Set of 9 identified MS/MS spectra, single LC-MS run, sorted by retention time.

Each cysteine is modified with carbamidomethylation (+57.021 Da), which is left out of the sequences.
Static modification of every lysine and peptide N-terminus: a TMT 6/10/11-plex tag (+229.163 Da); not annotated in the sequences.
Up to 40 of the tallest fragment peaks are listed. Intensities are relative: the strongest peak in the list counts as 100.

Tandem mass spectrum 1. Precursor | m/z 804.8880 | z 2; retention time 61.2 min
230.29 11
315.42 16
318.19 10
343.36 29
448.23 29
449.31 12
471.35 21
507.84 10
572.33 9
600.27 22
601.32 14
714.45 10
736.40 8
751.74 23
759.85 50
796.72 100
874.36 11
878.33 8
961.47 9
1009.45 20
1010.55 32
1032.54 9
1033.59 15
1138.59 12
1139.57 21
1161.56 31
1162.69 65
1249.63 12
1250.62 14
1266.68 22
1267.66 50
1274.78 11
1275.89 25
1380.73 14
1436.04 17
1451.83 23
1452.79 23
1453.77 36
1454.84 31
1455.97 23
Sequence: IQENCSAEICR
How sure: 0.99
Calculated mass: 1607.7599 Da
Share of listed intensity explained: 42%
Backbone bonds with an ion: 9 of 10
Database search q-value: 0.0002
Protein: Adenylate kinase isoenzyme 6 homolog (PAPYR_4029, A0ABQ8UL72)
Labelled peaks: {"a1": 315.42, "y2-NH3": 318.19, "b1": 343.36, "y3": 448.23, "b2": 471.35, "a3": 572.33, "b3": 600.27, "b4": 714.45, "p-NH3 2+": 796.72, "b5": 874.36, "y7-NH3": 878.33, "b6": 961.47, "y8": 1009.45, "b7": 1032.54, "y9": 1138.59, "b8": 1161.56, "y10": 1266.68, "b9": 1274.78}

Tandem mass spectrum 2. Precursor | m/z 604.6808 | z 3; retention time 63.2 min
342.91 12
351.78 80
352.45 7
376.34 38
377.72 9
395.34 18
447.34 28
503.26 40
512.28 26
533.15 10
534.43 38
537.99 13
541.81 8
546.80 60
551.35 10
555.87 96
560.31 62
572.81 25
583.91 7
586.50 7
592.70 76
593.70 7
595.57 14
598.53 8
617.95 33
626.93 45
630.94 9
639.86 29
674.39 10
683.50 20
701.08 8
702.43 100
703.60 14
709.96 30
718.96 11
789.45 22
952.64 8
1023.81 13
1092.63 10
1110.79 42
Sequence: SAATPPPTASPASAK
How sure: 0.99
Calculated mass: 1811.0195 Da
Share of listed intensity explained: 74%
Backbone bonds with an ion: 8 of 14
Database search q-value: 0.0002
Protein: G domain-containing protein (PAPYR_382, A0ABQ8UYD6)
Labelled peaks: {"y5 2+": 351.78, "y1": 376.34, "b6 2+": 377.72, "y6 2+": 395.34, "y2": 447.34, "b9-H2O 2+": 503.26, "b9 2+": 512.28, "y3": 534.43, "b10-H2O 2+": 546.80, "b10 2+": 555.87, "b4": 560.31, "b11-H2O 2+": 595.57, "y11 2+": 626.93, "b12-H2O 2+": 630.94, "b12 2+": 639.86, "b13-H2O 2+": 674.39, "b13 2+": 683.50, "y5": 702.43, "y5 isotope": 703.60, "b14-H2O 2+": 709.96, "b14 2+": 718.96, "y6": 789.45, "b8": 952.64, "b10-H2O": 1092.63}

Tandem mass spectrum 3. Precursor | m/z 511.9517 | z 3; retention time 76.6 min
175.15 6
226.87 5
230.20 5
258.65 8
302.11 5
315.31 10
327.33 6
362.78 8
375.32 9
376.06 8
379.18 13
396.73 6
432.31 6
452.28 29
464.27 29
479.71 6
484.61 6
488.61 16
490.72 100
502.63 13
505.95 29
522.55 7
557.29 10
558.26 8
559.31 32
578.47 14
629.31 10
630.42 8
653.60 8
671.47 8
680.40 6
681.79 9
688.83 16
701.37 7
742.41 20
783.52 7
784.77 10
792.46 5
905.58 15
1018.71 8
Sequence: LGLGTAYIHGM[Oxidation]R
How sure: 0.99
Calculated mass: 1532.8336 Da
Share of listed intensity explained: 32%
Backbone bonds with an ion: 6 of 11
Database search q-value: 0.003
Protein: Dolichol-phosphate mannosyltransferase subunit 1 (PAPYR_4204, A0ABQ8UKS7)
Labelled peaks: {"y1": 175.15, "y4 2+": 258.65, "a1 or y5 2+": 315.31, "b6-H2O 2+": 362.78, "y3": 379.18, "y6 2+": 396.73, "y7 2+": 432.31, "p-H2O 3+": 505.95, "b9 2+": 578.47, "y5": 629.31, "b5": 671.47, "b11 2+": 680.40, "b6": 742.41, "y6": 792.46, "b7": 905.58, "b8": 1018.71}

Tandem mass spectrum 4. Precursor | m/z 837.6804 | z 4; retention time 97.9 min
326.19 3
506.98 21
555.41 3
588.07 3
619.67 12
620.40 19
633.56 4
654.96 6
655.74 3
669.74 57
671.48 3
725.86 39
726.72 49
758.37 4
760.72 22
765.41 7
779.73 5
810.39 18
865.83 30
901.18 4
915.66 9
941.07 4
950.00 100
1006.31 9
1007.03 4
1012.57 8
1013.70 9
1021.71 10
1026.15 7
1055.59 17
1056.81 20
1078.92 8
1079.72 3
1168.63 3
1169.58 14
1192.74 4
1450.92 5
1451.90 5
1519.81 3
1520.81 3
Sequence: RPEAEAEPEVLPAPLPDDHPISPEEEVR
How sure: 0.90
Calculated mass: 3346.6884 Da
Share of listed intensity explained: 51%
Backbone bonds with an ion: 11 of 27
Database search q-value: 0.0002
Protein: Uncharacterized protein (PAPYR_2193, A0ABQ8UR17)
Labelled peaks: {"b7 2+": 506.98, "b8 2+": 555.41, "b9 2+": 619.67, "y17 3+": 633.56, "b10 2+": 669.74, "b11 2+": 725.86, "y6": 758.37, "y13 2+": 760.72, "y21 3+": 779.73, "b13 2+": 810.39, "y15 2+": 865.83, "y16 2+": 901.18, "y18 2+": 1006.31, "b7": 1012.57, "y9": 1055.59, "b18 2+": 1078.92, "y21 2+": 1168.63, "y10": 1192.74, "b11": 1450.92, "b11 isotope": 1451.90, "y13": 1519.81, "y13 isotope": 1520.81}

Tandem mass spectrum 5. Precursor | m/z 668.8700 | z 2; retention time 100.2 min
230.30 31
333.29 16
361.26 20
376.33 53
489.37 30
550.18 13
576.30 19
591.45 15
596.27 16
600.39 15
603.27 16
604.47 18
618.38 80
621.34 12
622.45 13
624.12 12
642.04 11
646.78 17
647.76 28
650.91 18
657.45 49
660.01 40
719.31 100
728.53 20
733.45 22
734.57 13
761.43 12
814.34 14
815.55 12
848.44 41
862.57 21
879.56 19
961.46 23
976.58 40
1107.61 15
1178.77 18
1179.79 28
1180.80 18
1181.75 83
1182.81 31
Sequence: MGWDEIK
How sure: 0.99
Calculated mass: 1335.7263 Da
Share of listed intensity explained: 49%
Backbone bonds with an ion: 5 of 6
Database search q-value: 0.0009
Protein: Dynein heavy chain, cytoplasmic (PAPYR_1884, A0ABQ8UVI2)
Labelled peaks: {"a1": 333.29, "b1": 361.26, "y1": 376.33, "y2": 489.37, "a3": 576.30, "y3-H2O": 600.39, "b3": 604.47, "y3": 618.38, "p-H2O 2+": 660.01, "b4": 719.31, "y4": 733.45, "y4 isotope": 734.57, "b5": 848.44, "b6": 961.46, "y6": 976.58}

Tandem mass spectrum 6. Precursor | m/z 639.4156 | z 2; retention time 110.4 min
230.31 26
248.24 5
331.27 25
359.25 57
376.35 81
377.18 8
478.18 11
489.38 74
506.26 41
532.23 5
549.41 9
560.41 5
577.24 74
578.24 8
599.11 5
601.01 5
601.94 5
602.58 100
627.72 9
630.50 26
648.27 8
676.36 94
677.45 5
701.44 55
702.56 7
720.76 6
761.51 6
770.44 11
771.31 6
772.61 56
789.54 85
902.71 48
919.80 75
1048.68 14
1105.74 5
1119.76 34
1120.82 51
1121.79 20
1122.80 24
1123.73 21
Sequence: EFAVIIK
How sure: 0.99
Calculated mass: 1276.8161 Da
Share of listed intensity explained: 79%
Backbone bonds with an ion: 6 of 6
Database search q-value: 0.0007
Protein: Microtubule-associated protein (PAPYR_7982, A0ABQ8UH79)
Labelled peaks: {"a1": 331.27, "b1": 359.25, "y1": 376.35, "y1 isotope": 377.18, "a2": 478.18, "y2": 489.38, "b2": 506.26, "a3": 549.41, "b3-NH3": 560.41, "b3": 577.24, "b3 isotope": 578.24, "y3": 602.58, "p-H2O 2+": 630.50, "b4": 676.36, "b4 isotope": 677.45, "y4": 701.44, "y4 isotope": 702.56, "a5": 761.51, "y5": 772.61, "b5": 789.54, "b6": 902.71, "y6": 919.80}

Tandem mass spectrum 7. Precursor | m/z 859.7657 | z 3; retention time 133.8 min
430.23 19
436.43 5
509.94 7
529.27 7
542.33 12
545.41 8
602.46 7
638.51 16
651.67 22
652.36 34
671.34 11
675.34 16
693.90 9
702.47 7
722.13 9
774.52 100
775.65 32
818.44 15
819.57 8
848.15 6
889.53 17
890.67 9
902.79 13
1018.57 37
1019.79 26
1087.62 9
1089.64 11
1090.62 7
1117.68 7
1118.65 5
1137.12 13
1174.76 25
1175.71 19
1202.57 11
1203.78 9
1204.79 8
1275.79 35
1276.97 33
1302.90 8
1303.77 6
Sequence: QMGEVPFANVTGVEAFEHVMR
How sure: 0.99
Calculated mass: 2576.2719 Da
Share of listed intensity explained: 71%
Backbone bonds with an ion: 11 of 20
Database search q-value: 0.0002
Protein: Narbonolide/10-deoxymethynolide synthase PikA1 (PAPYR_8948, A0ABQ8U9J5)
Labelled peaks: {"b3-NH3": 529.27, "y4": 542.33, "b8 2+": 545.41, "y11 2+": 638.51, "y5": 671.34, "b4": 675.34, "b11 2+": 702.47, "b12-H2O 2+": 722.13, "b5": 774.52, "b5 isotope": 775.65, "y6": 818.44, "y6 isotope": 819.57, "y7": 889.53, "y7 isotope": 890.67, "y16 2+": 902.79, "y8 or b7": 1018.57, "b8": 1089.64, "b8 isotope": 1090.62, "y9": 1117.68, "y9 isotope": 1118.65, "y10": 1174.76, "b20 2+": 1202.57, "y11": 1275.79, "y11 isotope": 1276.97, "b10": 1302.90, "b10 isotope": 1303.77}

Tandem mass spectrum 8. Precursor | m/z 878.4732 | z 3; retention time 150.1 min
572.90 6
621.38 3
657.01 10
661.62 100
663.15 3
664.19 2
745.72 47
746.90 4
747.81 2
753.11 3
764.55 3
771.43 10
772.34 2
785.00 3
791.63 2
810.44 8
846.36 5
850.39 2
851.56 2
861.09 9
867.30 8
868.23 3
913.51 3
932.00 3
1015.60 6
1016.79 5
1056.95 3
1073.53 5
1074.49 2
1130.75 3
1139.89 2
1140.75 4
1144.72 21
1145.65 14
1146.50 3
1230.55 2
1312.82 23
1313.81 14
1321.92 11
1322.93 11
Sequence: LTDPDPFEPAPPAPLVTAESLAR
How sure: 0.90
Calculated mass: 2632.3951 Da
Share of listed intensity explained: 74%
Backbone bonds with an ion: 4 of 22
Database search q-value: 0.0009
Protein: Transcription initiation factor TFIIE subunit alpha (PAPYR_2735, A0ABQ8UR18)
Labelled peaks: {"b10 2+": 657.01, "y13 2+": 661.62, "y15 2+": 745.72, "b5": 771.43, "b5 isotope": 772.34, "b7": 1015.60, "b7 isotope": 1016.79, "b8": 1144.72, "b8 isotope": 1145.65, "b10": 1312.82, "b10 isotope": 1313.81, "y13": 1321.92, "y13 isotope": 1322.93}

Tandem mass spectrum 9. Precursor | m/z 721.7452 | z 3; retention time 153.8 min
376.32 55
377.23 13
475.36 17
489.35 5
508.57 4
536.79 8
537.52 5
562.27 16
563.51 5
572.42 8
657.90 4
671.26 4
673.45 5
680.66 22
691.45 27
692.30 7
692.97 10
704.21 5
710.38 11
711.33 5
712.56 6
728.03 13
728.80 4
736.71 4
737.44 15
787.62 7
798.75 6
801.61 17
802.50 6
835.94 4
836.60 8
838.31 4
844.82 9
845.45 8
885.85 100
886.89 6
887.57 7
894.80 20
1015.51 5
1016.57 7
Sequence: TITLEVEGADTIESVK
How sure: 0.90
Calculated mass: 2162.2088 Da
Share of listed intensity explained: 71%
Backbone bonds with an ion: 8 of 15
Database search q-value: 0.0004
Protein: Ubiquitin-60S ribosomal protein L40 (PAPYR_2168, A0ABQ8UVH7)
Labelled peaks: {"y1": 376.32, "y1 isotope": 377.23, "y2": 475.36, "b8 2+": 536.79, "y3": 562.27, "b9 2+": 572.42, "y4-H2O": 673.45, "b11 2+": 680.66, "y4": 691.45, "y4 isotope": 692.30, "b12-H2O 2+": 728.03, "b13 2+": 801.61, "b14 2+": 844.82, "b15-H2O 2+": 885.85, "y6-H2O": 887.57, "b15 2+": 894.80, "b7": 1015.51}

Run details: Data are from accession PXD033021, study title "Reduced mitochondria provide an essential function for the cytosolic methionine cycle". Organism(s): Paratrimastix pyriformis. The sample: material: cells; tmt channels: differential centrifugation subcellular fractions (LOPIT). Proteins were proteolysed with trypsin. Measured on Orbitrap Fusion (CID). Expect fragment mass errors of up to 0.5 m/z.